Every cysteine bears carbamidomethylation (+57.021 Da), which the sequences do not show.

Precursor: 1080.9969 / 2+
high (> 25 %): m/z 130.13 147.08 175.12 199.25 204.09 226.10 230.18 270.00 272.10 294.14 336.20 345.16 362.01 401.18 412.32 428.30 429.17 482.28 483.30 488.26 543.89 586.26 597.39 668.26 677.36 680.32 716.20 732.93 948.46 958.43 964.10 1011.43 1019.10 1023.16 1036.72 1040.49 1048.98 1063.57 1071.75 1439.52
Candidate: GLTM[Oxidation]SSEPPAYPFVADYN[Deamidated]GK (90%)
Modified residues: oxidation on M4 and deamidation on N18; Molecular formula: C97H141N21O33S; Monoisotopic mass: 2159.9721 Da; Intensity explained: 32%; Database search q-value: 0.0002; Protein match: Putative virion structural protein 13 (SPN3US_0146, G5DEN9); Position in protein: 204-223; Taxon: Salmonella phage; Order not fixed by the main ion series: G1-T3, M4-E7, P8-Y11, P12-V14, Y17-N18
Annotated peaks:
1011.43: y9+
668.26: y6+
147.08: y1+
272.10: b3+
482.28: y4+
1071.75: precursor-H2O++
401.18: b4-H2O+
1439.52: y13+
204.09: y2+
597.39: y5+
488.26: b5-H2O+

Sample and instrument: organism=Salmonella phage SPN3US. Conditions of this sample: material: cells; medium: M9CA medium with glucose. Proteins were digested with trypsin. Spectra were acquired on Orbitrap Fusion Lumos. Expect fragment mass errors of up to 0.5 m/z.